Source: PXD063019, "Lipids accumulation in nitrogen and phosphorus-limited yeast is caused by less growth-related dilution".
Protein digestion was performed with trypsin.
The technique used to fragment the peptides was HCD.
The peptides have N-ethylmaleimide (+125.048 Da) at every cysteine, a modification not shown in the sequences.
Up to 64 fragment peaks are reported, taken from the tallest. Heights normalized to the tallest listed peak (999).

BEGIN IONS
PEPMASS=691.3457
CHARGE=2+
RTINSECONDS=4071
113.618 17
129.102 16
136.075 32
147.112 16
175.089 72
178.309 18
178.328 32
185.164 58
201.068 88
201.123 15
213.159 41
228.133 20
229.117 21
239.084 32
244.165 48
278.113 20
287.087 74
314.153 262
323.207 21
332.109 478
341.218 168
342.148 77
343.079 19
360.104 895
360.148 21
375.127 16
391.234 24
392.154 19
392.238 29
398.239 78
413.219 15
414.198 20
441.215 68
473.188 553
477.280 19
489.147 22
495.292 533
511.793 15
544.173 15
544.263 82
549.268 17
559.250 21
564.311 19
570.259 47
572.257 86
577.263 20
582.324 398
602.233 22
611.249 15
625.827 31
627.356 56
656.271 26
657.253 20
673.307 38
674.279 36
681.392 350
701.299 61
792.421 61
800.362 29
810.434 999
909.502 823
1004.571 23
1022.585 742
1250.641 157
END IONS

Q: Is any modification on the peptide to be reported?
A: Modifications to report: none.

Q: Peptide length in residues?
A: Residues: 12.

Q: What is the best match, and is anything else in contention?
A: MCLVEVSPGPPK
Confidence in the match: 99%
Other possibilities: -

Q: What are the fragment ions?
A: {"129.102": "y1-H2O", "147.112": "y1", "185.164": "internal LV-CO", "201.123": "internal VE-CO", "213.159": "internal LV", "229.117": "internal VE", "244.165": "y2", "314.153": "internal CL-CO", "323.207": "y3-H2O", "332.109": "a2", "341.218": "y3", "342.148": "internal CL", "360.104": "b2", "398.239": "y4", "441.215": "internal CLV", "473.188": "b3", "495.292": "y5", "511.793": "y10++", "544.263": "a4", "564.311": "y6-H2O", "570.259": "internal CLVE", "572.257": "b4", "582.324": "y6", "625.827": "y11++", "673.307": "a5", "681.392": "y7", "701.299": "b5", "792.421": "y8-H2O", "800.362": "b6", "810.434": "y8", "909.502": "y9", "1004.571": "y10-H2O", "1022.585": "y10", "1250.641": "y11"}

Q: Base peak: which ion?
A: The ion y8 accounts for m/z 810.434: the last 8 residues (EVSPGPPK), charge 1+.

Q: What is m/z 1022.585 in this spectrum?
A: m/z 1022.585 is identified as y10, representing the last 10 residues (LVEVSPGPPK), charge 1+.